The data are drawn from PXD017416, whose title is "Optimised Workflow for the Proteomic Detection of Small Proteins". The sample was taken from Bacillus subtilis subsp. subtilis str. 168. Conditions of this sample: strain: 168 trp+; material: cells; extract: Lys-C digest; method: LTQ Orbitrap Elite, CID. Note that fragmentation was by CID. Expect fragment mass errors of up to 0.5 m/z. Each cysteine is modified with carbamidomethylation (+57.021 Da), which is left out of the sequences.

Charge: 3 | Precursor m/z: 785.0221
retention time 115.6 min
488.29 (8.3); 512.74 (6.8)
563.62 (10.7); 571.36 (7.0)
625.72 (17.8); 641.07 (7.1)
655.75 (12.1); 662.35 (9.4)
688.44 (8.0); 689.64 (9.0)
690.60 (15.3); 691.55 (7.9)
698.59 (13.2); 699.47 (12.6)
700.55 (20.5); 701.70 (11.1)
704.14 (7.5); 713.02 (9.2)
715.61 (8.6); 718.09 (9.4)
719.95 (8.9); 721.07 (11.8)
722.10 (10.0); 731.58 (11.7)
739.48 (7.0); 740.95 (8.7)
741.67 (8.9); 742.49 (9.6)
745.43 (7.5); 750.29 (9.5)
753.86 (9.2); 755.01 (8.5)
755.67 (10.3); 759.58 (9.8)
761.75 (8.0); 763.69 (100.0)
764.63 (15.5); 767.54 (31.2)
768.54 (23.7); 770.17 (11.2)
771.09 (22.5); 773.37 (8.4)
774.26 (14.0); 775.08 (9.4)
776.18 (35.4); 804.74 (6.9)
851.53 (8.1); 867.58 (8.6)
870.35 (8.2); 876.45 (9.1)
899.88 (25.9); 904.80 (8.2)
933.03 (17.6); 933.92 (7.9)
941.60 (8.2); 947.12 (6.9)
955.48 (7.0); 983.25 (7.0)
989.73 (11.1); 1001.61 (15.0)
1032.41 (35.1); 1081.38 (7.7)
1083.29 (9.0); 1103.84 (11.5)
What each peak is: -
Sequence: not identified
Precursor neutral mass: 2352.044 Da